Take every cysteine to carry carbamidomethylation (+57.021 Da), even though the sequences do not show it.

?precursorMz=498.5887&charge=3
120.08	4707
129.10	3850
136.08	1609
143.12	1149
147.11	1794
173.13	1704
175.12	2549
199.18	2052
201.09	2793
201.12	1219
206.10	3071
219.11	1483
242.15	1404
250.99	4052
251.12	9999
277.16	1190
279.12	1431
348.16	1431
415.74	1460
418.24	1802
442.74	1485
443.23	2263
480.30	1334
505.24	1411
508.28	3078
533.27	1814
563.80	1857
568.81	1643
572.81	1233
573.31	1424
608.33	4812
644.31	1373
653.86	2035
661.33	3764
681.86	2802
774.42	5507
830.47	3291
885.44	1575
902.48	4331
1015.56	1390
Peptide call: MFAEIQIQDKDR
Est. probability: 99%
Calculated mass: 1492.7344 Da
Precursor error: +6.6 ppm
Share of listed intensity explained: 67%
Bonds covered: 10 of 11
Protein: All-trans-retinol dehydrogenase [NAD(+)] ADH7 (ADH7, P40394)
Species: Homo sapiens
Precursor neutral mass: 1492.744 Da
Order taken from the database: K10-D11
Peak annotations:
- a2+, 251.12
- y6+, 774.42
- y10++, 608.33
- imm. F, 120.08
- y7+, 902.48
- y5+, 661.33
- y8++, 508.28
- y11++, 681.86
- int. AE, 201.09
- y1+, 175.12
- y7-NH3++, 443.23
- y9-H2O++, 563.80
- y4+, 533.27
- y3+, 418.24
- y7-NH3+, 885.44
- y7-H2O++, 442.74
- int. FA, 219.11
- b2+, 279.12
- int. FAE, 348.16
- y9++ M+1, 573.31
- int. IQ, 242.15
- y8+, 1015.56
- y5-NH3+, 644.31
- y9++, 572.81

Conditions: Sample organism: Homo sapiens. The digestion used trypsin. Acquired with HCD fragmentation.